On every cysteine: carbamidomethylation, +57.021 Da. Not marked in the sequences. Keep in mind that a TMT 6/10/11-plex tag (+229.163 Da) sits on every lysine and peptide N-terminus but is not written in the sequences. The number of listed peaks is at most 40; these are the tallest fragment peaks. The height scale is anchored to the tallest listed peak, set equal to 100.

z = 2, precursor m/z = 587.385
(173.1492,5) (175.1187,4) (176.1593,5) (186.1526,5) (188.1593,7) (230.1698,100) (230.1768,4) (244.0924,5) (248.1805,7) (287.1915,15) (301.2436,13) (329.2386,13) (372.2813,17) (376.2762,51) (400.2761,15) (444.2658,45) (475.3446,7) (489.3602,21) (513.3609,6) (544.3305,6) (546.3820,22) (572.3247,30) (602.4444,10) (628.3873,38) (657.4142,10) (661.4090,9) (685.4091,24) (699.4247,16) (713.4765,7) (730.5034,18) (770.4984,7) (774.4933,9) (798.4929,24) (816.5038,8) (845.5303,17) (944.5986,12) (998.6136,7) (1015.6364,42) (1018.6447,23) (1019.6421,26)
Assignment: GILDAVK
Reliability: 99%
Modifications: only the fixed ones
Molecular formula: C48[13C]8H98N10[15N]2O14
Matched intensity: 47%
Bond coverage: 6 of 6
Neutral mass: 1172.755 Da
Order not fixed by the main ion series: none
Assigned peaks: tag ion 230.1698 | b1 287.1915 | a2 372.2813 | y1 376.2762 | b2 400.2761 | y2 475.3446 | b3 513.3609 | y3 546.3820 | b4 628.3873 | y4 661.4090 | b5 699.4247 | a6 770.4984 | y5 774.4933 | b6 798.4929

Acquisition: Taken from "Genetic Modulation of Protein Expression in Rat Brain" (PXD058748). The biological source of the sample is Rattus norvegicus. The sample: material: whole brain. Digested with trypsin. Data were collected with HCD fragmentation on Orbitrap Fusion.